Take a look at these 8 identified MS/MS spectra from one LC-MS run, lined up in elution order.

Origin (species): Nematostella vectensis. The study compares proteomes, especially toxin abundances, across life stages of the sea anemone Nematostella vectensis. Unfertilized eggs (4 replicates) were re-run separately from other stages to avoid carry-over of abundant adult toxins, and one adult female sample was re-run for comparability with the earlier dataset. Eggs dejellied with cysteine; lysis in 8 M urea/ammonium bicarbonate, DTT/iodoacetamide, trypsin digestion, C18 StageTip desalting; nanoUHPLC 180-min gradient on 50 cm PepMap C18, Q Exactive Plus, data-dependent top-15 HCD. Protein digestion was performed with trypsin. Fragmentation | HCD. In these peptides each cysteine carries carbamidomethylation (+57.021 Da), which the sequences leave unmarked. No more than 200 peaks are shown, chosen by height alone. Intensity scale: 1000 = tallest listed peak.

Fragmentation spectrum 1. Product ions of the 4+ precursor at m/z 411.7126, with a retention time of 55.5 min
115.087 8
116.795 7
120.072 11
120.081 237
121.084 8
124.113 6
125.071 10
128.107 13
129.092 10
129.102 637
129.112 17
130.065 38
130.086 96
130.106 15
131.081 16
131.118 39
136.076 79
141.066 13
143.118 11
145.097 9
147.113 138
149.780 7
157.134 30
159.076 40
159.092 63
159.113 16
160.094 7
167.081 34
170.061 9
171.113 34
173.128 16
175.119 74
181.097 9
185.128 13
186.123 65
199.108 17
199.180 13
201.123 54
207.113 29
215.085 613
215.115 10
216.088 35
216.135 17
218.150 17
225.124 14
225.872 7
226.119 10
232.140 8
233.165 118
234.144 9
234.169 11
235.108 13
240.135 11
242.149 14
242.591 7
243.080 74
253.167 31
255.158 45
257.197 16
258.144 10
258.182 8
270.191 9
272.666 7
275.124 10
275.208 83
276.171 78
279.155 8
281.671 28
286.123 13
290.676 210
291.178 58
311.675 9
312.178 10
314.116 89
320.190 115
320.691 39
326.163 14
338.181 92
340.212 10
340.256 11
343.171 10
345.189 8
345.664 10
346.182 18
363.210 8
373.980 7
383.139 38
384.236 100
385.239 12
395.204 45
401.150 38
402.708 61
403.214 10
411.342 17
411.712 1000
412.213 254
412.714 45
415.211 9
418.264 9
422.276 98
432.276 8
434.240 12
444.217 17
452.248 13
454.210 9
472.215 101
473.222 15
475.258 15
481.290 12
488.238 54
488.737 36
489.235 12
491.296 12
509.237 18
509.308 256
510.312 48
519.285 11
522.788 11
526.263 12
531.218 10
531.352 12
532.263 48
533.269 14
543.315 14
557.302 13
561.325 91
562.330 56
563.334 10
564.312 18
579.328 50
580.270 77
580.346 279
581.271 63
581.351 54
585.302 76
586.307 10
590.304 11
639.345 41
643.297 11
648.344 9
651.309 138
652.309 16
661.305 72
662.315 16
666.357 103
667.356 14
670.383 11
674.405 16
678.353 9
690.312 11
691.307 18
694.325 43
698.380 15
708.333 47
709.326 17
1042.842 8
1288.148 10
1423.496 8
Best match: LRNPWGEKEWNGR isolated at M+2 [90%]
Peak labels: imm R (129.112) | imm W (159.092) | imm W isotope (160.094) | y1 (175.119) | y2-NH3 (215.115) | y2 (232.140) | b2-NH3 (253.167) | b2 (270.191) | y3 (346.182) | b3 (384.236) | b3 isotope (385.239) | y6^2+ (395.204) | b4 (481.290) | y8^2+ (488.238) | y8^2+ isotope (488.737) | y8^2+ 2nd isotope (489.235) | y4 (532.263) | y4 isotope (533.269) | y5-H2O (643.297) | y5 (661.305)

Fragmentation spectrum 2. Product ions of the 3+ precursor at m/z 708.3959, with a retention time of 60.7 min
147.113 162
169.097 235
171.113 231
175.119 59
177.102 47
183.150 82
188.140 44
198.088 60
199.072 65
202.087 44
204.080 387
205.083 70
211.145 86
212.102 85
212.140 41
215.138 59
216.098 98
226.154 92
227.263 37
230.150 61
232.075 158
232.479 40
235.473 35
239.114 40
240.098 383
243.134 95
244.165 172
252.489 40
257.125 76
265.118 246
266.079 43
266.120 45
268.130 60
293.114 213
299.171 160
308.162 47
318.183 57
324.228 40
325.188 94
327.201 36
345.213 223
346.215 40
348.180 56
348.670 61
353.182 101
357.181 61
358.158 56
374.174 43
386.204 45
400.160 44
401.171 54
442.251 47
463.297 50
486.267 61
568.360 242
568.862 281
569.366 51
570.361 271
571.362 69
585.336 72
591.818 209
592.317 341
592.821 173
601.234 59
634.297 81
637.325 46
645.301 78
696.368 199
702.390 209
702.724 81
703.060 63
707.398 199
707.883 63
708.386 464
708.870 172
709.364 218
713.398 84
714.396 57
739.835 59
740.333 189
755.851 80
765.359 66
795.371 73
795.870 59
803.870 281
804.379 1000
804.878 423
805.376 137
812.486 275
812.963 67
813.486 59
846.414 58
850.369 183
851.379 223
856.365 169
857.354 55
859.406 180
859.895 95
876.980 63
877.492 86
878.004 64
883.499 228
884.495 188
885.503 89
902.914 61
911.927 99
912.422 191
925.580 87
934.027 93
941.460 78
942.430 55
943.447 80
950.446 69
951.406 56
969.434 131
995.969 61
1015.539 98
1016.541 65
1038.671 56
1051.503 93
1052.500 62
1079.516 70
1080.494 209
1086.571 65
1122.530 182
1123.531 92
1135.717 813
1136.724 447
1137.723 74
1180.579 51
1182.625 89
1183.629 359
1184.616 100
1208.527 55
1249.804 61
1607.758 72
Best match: QQLENTCLPILNKPKPTK isolated at M+1 [98%]
Peak labels: y1 (147.113) | y2-H2O (230.150) | b2-H2O (239.114) | b2-NH3 (240.098) | b2 (257.125) | internal LPI (324.228) | y3-H2O (327.201) | y3 (345.213) | y3 isotope (346.215) | b3-NH3 (353.182) | y8^2+ (463.297) | y10^2+ (568.360) | y10^2+ isotope (568.862) | y10^2+ 2nd isotope (569.366) | y5 (570.361) | y5 isotope (571.362) | prec-NH3^3+ (702.390) | prec-NH3^3+ isotope (702.724) | prec-NH3^3+ 2nd isotope (703.060) | y7 (812.486) | y7 isotope (813.486) | b7-H2O (856.365) | b7-NH3 (857.354) | y15^2+ (876.980) | y8 (925.580) | b8-H2O (969.434) | y9 (1038.671) | y10 (1135.717) | y10 isotope (1136.724) | y10 2nd isotope (1137.723) | b10-NH3 (1180.579)

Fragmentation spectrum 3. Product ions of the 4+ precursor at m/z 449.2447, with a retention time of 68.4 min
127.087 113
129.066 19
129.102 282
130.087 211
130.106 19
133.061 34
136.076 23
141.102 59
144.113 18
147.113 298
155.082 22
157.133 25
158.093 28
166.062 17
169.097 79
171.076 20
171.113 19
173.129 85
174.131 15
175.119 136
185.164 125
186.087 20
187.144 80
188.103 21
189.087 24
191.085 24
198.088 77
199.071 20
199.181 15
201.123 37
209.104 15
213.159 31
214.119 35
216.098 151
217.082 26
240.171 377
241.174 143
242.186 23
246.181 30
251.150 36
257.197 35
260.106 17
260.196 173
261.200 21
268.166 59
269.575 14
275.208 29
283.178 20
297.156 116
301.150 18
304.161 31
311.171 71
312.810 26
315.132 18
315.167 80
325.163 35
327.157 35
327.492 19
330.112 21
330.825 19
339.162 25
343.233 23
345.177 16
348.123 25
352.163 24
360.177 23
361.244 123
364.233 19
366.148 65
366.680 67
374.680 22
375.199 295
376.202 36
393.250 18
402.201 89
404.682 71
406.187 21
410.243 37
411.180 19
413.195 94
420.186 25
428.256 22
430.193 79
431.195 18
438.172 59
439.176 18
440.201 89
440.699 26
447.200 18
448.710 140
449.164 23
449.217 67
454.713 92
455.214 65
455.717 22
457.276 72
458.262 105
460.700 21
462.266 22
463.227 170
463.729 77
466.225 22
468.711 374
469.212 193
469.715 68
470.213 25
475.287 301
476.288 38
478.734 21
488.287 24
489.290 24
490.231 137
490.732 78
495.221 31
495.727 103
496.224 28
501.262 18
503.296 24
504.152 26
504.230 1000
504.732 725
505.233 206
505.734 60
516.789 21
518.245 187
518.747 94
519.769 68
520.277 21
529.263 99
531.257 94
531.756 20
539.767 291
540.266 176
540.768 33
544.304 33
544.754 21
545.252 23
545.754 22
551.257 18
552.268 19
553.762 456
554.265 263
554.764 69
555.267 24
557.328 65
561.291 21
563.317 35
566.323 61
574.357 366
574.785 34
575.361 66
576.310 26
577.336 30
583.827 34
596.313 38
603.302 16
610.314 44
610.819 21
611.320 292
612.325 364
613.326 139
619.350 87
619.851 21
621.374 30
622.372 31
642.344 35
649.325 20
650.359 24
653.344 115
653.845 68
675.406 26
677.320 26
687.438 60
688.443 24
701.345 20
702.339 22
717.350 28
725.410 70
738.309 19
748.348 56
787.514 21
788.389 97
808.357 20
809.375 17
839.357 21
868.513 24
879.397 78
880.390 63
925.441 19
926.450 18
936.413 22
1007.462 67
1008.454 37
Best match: KGDEVLLIHANDIAER isolated at M+1 [90%]
Peak labels: y1-NH3 (158.093) | b2-NH3 (169.097) | y1 (175.119) | y3^2+ (188.103) | b3 (301.150) | y2 (304.161) | y3 (375.199) | y3 isotope (376.202) | a4 (402.201) | b4 (430.193) | b4 isotope (431.195) | y8-NH3^2+ (454.713) | y8-NH3^2+ isotope (455.214) | y8-NH3^2+ 2nd isotope (455.717) | y8^2+ (463.227) | y8^2+ isotope (463.729) | y4 (488.287) | y9^2+ (519.769) | b5 (529.263) | y10^2+ (576.310) | y5 (603.302) | b6 (642.344) | b12^2+ (653.344) | b12^2+ isotope (653.845) | y6 (717.350) | y7 (788.389) | b8 (868.513) | y8 (925.441) | y8 isotope (926.450)

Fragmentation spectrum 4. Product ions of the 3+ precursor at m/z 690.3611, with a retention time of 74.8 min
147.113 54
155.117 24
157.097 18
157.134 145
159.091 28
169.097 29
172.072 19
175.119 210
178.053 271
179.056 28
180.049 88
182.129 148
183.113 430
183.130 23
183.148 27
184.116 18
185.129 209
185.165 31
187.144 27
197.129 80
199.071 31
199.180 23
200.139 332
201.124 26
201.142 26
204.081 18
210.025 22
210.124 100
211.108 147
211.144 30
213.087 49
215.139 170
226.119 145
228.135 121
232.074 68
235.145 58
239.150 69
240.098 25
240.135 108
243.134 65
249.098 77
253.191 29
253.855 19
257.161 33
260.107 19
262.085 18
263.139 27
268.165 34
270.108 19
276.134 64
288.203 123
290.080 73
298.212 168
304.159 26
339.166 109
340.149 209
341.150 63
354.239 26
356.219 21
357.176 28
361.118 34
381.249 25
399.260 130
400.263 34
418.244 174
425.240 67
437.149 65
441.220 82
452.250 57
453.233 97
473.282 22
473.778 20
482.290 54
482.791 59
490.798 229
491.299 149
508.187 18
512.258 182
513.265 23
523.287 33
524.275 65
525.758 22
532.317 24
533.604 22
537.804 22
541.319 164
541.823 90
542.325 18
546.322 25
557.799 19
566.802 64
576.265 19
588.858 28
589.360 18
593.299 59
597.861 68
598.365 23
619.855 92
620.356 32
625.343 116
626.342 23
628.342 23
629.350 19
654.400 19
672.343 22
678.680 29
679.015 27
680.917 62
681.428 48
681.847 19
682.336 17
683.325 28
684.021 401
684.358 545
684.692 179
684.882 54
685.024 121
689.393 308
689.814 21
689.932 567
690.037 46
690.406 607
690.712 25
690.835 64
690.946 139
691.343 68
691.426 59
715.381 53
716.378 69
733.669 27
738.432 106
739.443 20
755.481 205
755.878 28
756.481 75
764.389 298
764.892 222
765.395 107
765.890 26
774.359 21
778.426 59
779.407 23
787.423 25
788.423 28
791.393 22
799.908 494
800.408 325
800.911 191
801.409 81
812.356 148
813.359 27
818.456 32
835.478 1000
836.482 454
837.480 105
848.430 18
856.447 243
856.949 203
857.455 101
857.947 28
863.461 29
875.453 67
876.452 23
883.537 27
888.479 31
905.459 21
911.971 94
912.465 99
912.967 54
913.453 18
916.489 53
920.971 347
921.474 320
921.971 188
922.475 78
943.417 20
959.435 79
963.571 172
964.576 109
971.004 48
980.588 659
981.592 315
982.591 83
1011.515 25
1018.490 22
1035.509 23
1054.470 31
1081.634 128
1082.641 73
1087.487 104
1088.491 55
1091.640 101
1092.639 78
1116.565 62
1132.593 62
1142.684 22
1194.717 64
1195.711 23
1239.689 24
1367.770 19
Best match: QVELACEFQKPLLAHER isolated at M+1 [99%]
Peak labels: internal LA-CO (157.134) | y1 (175.119) | internal PL-CO (183.148) | internal LA (185.129) | a2 (200.139) | a2 isotope (201.142) | internal AC-CO (204.081) | b2-H2O (210.124) | b2-NH3 (211.108) | internal PL (211.144) | internal EL-CO (215.139) | b2 (228.135) | internal AC (232.074) | internal EL (243.134) | internal QK (257.161) | internal CE-CO (262.085) | internal FQ (276.134) | internal CE (290.080) | internal LLA (298.212) | y2 (304.159) | b3-H2O (339.166) | b3-NH3 (340.149) | b3-NH3 isotope (341.150) | b3 (357.176) | internal ACE (361.118) | y7^2+ (418.244) | internal CEF (437.149) | y3 (441.220) | b4-H2O (452.250) | b4-NH3 (453.233) | y8-H2O^2+ (473.282) | y8-NH3^2+ (473.778) | y8^2+ (482.290) | y8^2+ isotope (482.791) | internal ACEF (508.187) | y4 (512.258) | y4 isotope (513.265) | b5-H2O (523.287) | b5-NH3 (524.275) | y9-NH3^2+ (537.804) | y9^2+ (546.322) | y10^2+ (619.855) | y10^2+ isotope (620.356) | y5 (625.343) | y5 isotope (626.342) | b6-H2O (683.325) | prec-H2O^3+ (684.021) | prec-H2O^3+ isotope (684.358) | prec-H2O^3+ 2nd isotope (684.692) | prec-H2O^3+ 3rd isotope (685.024) | y6 (738.432) | y12-NH3^2+ (755.878) | y12^2+ (764.389) | y12^2+ isotope (764.892) | y12^2+ 2nd isotope (765.395) | y12^2+ 3rd isotope (765.890) | y13-NH3^2+ (791.393) | y13^2+ (799.908) | y13^2+ isotope (800.408) | y13^2+ 2nd isotope (800.911) | y13^2+ 3rd isotope (801.409) | b7-H2O (812.356) | b7-H2O isotope (813.359) | y7-NH3 (818.456) | y7 (835.478) | y7 isotope (836.482) | y7 2nd isotope (837.480) | y14^2+ (856.447) | y14^2+ isotope (856.949) | y14^2+ 2nd isotope (857.455) | y15-H2O^2+ (911.971) | y15-H2O^2+ isotope (912.465) | y15-H2O^2+ 2nd isotope (912.967) | y15^2+ (920.971) | y15^2+ isotope (921.474) | y15^2+ 2nd isotope (921.971) | y15^2+ 3rd isotope (922.475) | b8-H2O (959.435) | y8 (963.571) | y8 isotope (964.576) | b9-H2O (1087.487) | b9-H2O isotope (1088.491) | y9 (1091.640) | y9 isotope (1092.639)

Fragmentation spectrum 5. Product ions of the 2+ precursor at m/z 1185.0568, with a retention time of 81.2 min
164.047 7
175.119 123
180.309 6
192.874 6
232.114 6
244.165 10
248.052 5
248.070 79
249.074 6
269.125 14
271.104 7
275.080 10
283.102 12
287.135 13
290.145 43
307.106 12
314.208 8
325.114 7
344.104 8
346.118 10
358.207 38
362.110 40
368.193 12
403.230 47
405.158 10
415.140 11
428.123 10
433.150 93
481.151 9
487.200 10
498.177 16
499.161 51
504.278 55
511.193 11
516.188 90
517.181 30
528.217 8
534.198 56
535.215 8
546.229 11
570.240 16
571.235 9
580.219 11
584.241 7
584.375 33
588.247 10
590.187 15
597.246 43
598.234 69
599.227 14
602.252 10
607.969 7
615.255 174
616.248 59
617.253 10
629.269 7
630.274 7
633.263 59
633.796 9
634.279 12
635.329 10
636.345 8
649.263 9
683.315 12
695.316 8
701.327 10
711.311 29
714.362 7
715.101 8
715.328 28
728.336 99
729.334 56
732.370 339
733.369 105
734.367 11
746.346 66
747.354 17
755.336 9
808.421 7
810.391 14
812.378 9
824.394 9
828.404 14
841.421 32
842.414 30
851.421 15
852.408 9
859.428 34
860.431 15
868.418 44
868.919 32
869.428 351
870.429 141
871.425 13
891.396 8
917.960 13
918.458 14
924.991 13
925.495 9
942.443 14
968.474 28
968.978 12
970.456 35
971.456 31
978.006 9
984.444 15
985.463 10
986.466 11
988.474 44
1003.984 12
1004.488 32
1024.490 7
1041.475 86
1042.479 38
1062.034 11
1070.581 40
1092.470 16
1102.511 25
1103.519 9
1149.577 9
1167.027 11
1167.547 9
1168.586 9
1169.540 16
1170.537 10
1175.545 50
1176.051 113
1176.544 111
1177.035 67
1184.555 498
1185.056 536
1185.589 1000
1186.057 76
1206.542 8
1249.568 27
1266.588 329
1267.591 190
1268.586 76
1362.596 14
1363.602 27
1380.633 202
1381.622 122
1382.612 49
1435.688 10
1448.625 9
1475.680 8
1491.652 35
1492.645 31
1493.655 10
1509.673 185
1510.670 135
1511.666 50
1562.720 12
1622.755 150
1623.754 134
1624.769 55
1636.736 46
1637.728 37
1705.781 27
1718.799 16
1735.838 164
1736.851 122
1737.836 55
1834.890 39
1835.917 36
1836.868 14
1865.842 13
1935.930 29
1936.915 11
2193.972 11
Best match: SCNATVLLENPQGDHPMTLDR isolated at M+1 [99%]
Peak labels: y1 (175.119) | b2 (248.070) | b2 isotope (249.074) | internal NAT-H2O (269.125) | internal CN (275.080) | internal NAT (287.135) | y2 (290.145) | internal TVL (314.208) | b3-H2O (344.104) | internal CNA (346.118) | b3 (362.110) | y3 (403.230) | b4-H2O (415.140) | b4 (433.150) | y4 (504.278) | b5-H2O (516.188) | b5-NH3 (517.181) | b5 (534.198) | b6-H2O (615.255) | b6-NH3 (616.248) | b6-NH3 isotope (617.253) | b6 (633.263) | y11^2+ (633.796) | y5 (635.329) | y6-H2O (714.362) | b7-H2O (728.336) | b7-H2O isotope (729.334) | y6 (732.370) | y6 isotope (733.369) | y6 2nd isotope (734.367) | b7 (746.346) | b7 isotope (747.354) | y13^2+ (755.336) | b8-H2O (841.421) | b8-NH3 (842.414) | y7-H2O (851.421) | y7-NH3 (852.408) | b8 (859.428) | b8 isotope (860.431) | y15^2+ (868.418) | y15^2+ isotope (868.919) | y7 (869.428) | y7 isotope (870.429) | y16^2+ (917.960) | y16^2+ isotope (918.458) | y17^2+ (968.474) | y17^2+ isotope (968.978) | b9-H2O (970.456) | b9-H2O isotope (971.456) | y8 (984.444) | b9 (988.474) | y18^2+ (1003.984) | y18^2+ isotope (1004.488) | y9 (1041.475) | y9 isotope (1042.479) | b10 (1102.511) | b10 isotope (1103.519) | y10 (1169.540) | y10 isotope (1170.537) | prec-H2O^2+ (1175.545) | prec-NH3^2+ (1176.051) | prec-NH3^2+ isotope (1176.544) | prec^2+ (1184.555) | prec^2+ isotope (1185.056) | y11-NH3 (1249.568) | y11 (1266.588) | y11 isotope (1267.591) | y11 2nd isotope (1268.586) | y12-H2O (1362.596) | y12-NH3 (1363.602) | y12 (1380.633) | y13-H2O (1491.652) | y13-H2O isotope (1492.645) | y13-H2O 2nd isotope (1493.655) | y13 (1509.673) | y13 isotope (1510.670) | y13 2nd isotope (1511.666) | y14 (1622.755) | y14 isotope (1623.754) | y14 2nd isotope (1624.769) | b15 (1636.736) | b15 isotope (1637.728) | y15-NH3 (1718.799) | y15 (1735.838) | y15 isotope (1736.851) | y16 (1834.890) | y17 (1935.930) | b20 (2193.972)

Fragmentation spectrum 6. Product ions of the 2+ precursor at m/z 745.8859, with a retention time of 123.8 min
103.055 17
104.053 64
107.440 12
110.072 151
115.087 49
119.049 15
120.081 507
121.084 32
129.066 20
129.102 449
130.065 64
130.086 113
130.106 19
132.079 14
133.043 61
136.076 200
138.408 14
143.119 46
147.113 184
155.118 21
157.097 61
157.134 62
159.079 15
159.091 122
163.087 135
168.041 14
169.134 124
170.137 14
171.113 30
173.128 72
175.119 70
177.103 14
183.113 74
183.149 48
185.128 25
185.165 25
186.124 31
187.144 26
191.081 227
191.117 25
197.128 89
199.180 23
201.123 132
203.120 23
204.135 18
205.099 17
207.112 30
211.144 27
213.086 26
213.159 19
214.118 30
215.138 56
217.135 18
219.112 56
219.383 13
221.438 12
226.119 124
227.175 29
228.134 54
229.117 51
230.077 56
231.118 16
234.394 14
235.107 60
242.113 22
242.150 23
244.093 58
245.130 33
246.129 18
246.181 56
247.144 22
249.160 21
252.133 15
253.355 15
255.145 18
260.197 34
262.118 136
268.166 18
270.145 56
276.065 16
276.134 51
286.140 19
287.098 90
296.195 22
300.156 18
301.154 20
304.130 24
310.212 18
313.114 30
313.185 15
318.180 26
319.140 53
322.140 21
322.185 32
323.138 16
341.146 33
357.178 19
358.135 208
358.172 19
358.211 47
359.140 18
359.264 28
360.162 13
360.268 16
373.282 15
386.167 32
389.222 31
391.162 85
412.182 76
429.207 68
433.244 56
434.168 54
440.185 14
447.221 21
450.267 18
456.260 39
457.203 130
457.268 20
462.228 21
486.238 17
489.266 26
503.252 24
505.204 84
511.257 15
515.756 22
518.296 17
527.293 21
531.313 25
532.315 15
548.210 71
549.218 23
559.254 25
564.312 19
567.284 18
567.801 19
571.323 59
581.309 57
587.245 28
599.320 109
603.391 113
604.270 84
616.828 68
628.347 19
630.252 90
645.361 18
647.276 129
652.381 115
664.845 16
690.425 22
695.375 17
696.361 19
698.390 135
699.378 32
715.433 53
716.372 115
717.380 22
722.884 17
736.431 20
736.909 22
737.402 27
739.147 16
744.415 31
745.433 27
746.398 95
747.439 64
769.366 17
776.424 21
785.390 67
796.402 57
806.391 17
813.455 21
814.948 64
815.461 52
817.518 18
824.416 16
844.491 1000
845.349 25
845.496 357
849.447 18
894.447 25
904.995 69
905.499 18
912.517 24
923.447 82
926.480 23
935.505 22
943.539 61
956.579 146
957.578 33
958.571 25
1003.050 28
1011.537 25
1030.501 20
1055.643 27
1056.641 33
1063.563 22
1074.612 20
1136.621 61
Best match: (carb)-FAGDNVPGSPFLVK [90%]
Peak labels: imm F (120.081) | imm F isotope (121.084) | y1-H2O (129.102) | y1-NH3 (130.086) | y1-H2O isotope (130.106) | y1 (147.113) | a1 (163.087) | b1 (191.081) | internal PGS (242.113) | internal AGD (244.093) | y2 (246.181) | b2 (262.118) | internal GDN (287.098) | b3 (319.140) | internal AGDN (358.135) | internal PFL (358.211) | internal AGDN isotope (359.140) | y3 (359.264) | internal GDNV (386.167) | b4 (434.168) | b5 (548.210) | b5 isotope (549.218) | internal PGSPFL (599.320) | y5 (603.391) | b6-NH3 (630.252) | b6 (647.276) | y8 (844.491) | y8 isotope (845.496)

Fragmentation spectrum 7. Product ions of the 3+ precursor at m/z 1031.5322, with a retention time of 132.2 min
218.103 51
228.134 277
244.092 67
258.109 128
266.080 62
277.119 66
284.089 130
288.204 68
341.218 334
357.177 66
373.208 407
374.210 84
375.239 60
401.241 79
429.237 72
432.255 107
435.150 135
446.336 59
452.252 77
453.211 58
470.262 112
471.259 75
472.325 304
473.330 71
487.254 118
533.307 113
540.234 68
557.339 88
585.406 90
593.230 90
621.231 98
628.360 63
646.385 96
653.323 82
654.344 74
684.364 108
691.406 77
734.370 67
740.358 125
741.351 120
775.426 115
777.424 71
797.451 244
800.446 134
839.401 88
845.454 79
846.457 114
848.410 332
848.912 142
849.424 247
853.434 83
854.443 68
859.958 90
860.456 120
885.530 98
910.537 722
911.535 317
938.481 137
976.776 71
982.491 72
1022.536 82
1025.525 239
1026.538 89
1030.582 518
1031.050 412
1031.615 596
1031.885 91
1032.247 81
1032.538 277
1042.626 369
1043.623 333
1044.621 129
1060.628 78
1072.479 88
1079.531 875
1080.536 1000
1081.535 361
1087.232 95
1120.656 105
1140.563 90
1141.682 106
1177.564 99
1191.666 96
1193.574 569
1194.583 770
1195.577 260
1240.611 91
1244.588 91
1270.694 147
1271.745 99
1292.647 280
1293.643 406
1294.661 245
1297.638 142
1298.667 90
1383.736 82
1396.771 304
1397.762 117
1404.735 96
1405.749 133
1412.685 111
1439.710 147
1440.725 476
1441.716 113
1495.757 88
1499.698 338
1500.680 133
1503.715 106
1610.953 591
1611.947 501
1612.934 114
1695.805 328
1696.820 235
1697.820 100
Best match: KDNVAGVLLPIFEPVSDGTNSYELTGLSR isolated at M+1 [99%]
Peak labels: internal VAG (228.134) | internal AGVL (341.218) | y3 (375.239) | y4 (432.255) | internal PIFE (487.254) | y5 (533.307) | y6 (646.385) | b7 (684.364) | y14-H2O^2+ (741.351) | y7 (775.426) | b8 (797.451) | y16-H2O^2+ (839.401) | y16^2+ (848.410) | y16^2+ isotope (848.912) | b9 (910.537) | b9 isotope (911.535) | y8 (938.481) | y9 (1025.525) | b11 (1120.656) | y11 (1240.611) | y12 (1297.638) | b13 (1396.771) | b13 isotope (1397.762) | y13 (1412.685) | y14 (1499.698) | y16 (1695.805) | y16 isotope (1696.820) | y16 2nd isotope (1697.820)

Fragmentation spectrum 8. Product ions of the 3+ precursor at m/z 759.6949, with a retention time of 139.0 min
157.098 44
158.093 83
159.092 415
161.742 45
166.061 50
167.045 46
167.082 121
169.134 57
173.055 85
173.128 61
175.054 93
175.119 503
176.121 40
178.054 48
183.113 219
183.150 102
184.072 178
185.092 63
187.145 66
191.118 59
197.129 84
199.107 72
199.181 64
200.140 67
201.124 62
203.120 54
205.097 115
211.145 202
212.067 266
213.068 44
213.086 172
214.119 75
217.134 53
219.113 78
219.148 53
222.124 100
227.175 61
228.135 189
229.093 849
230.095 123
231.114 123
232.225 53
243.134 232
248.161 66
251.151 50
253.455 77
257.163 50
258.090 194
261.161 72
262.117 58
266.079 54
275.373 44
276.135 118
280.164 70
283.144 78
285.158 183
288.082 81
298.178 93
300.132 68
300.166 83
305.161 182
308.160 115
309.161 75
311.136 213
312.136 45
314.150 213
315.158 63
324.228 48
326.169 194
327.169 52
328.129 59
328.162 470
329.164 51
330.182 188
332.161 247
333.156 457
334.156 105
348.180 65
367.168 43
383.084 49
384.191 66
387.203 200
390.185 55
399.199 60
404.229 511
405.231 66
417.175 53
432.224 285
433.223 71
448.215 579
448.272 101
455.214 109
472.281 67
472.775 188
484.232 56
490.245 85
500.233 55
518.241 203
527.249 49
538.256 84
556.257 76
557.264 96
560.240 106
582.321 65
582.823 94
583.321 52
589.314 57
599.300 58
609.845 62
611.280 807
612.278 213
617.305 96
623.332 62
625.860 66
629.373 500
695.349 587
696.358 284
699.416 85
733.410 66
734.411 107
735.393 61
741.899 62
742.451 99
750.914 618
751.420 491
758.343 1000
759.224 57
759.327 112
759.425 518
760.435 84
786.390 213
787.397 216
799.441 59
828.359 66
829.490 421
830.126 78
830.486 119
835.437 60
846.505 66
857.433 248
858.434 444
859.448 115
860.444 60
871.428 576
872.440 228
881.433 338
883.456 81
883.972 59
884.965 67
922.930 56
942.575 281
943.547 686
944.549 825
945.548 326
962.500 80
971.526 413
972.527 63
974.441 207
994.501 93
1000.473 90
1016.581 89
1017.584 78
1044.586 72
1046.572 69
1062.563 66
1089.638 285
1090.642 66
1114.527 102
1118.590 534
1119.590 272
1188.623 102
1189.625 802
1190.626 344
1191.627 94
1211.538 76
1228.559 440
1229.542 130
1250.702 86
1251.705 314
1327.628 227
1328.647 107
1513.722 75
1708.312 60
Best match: GAFGVPSFWVNNELFYGTDR isolated at M+1 [98%]
Peak labels: y1-NH3 (158.093) | imm W (159.092) | y1 (175.119) | y1 isotope (176.121) | b3 (276.135) | a4 (305.161) | internal PSF-H2O (314.150) | internal VNN (328.162) | internal VNN isotope (329.164) | internal PSF (332.161) | b4 (333.156) | b4 isotope (334.156) | a5 (404.229) | a5 isotope (405.231) | b5 (432.224) | internal FWV (433.223) | y4 (448.215) | internal PSFW (518.241) | y5 (611.280) | y5 isotope (612.278) | internal PSFWV (617.305) | y7 (871.428) | y15^2+ (922.930) | y8 (1000.473) | y9 (1114.527) | y10-NH3 (1211.538) | y10 (1228.559) | y11 (1327.628)